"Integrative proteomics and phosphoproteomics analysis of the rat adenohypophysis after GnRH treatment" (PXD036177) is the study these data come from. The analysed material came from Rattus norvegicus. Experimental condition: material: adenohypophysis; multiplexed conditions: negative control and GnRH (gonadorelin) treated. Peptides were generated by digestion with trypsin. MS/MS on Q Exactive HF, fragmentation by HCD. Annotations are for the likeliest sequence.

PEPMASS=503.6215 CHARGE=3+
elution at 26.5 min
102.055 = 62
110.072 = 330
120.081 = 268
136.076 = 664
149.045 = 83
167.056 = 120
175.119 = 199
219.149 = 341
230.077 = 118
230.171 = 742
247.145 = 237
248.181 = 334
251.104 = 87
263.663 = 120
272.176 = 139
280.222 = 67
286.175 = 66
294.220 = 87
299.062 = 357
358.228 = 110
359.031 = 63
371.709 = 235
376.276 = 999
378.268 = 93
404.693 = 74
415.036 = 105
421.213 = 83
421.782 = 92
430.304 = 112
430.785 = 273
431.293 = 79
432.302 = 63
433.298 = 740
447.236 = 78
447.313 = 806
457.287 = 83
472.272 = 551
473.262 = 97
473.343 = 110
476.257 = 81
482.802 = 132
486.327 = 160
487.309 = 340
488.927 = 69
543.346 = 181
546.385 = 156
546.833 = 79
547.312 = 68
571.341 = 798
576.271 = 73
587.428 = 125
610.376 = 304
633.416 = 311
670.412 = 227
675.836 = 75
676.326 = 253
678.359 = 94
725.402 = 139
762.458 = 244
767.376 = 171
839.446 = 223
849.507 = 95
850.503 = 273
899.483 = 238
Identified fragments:
| m/z | ion |
|---|---|
| 376.276 | y1 |
| 447.313 | y2 |
| 571.341 | b3 |
| 230.171 | intact tag |
| 136.076 | Y immonium |
| 472.272 | b2 |
| 610.376 | y3 |
| 899.483 | b6 |
| 670.412 | b4 |
| 839.446 | y5 |
| 543.346 | a3 |
| 725.402 | y4 |
| 358.228 | b1 |
Interpretation: [TMT6plex]-QNVVNDYAK[TMT6plex]
Conf.: 99%
Could also be: none in contention
Modifications: a TMT 6/10/11-plex tag on the N-terminus and a TMT 6/10/11-plex tag on K9
Calculated monoisotopic mass: 1507.8400 Da
Mass error: +1.7 ppm
Share of listed intensity explained: 42%
Cleavages seen: 8 of 8
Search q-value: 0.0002
From protein: Alpha-mannosidase (Man2b1, F7FG85)
Residues: 466-474
Species: Rattus norvegicus
Precursor neutral mass: 1507.843 Da